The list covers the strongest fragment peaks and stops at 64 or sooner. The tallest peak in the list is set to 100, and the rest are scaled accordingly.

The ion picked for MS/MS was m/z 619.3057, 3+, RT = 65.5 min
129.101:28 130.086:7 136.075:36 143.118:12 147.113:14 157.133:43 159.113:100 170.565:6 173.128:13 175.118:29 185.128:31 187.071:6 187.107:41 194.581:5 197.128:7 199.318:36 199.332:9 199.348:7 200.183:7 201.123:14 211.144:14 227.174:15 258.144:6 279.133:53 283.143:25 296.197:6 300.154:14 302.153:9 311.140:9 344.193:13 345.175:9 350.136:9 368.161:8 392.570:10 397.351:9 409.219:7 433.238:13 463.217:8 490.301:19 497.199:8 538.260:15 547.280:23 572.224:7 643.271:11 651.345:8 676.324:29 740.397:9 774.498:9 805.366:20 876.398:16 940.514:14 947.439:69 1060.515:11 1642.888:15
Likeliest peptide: SVFYGELLAAEENAQSK 99%
Elemental formula: C82H126N20O29; Intensity explained: 62%; From protein: Staphylococcal nuclease domain-containing protein (A0A5K4F452); Neutral mass: 1854.895 Da; Order taken from the database: S1-V2, F3-L7, A14-S16
Fragment matches: y1+ at 147.113 | y4+ at 433.238 | y5+ at 547.280 | y6+ at 676.324 | y7+ at 805.366 | y8+ at 876.398 | y9+ at 947.439 | y10+ at 1060.515 | b2+ at 187.107 | y1-H2O+ at 129.101 | y1-NH3+ at 130.086 | y3-H2O+ at 344.193 | y3-NH3+ at 345.175 | a2+ at 159.113 | internal LA-CO at 157.133 | internal LA at 185.128 | internal GE at 187.071 | internal LL at 227.174 | internal FY-CO at 283.143 | internal GEL at 300.154 | internal FY at 311.140 | internal YGE at 350.136 | internal FYG at 368.161 | internal YGEL at 463.217 | internal FYGE at 497.199 | immonium Y at 136.075

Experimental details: Species: Schistosoma mansoni. The sample: material: esophageal fragment of adult worm; time: adult, 45 days after mouse infection. The sample was digested using trypsin. The measurements were made on Q Exactive HF.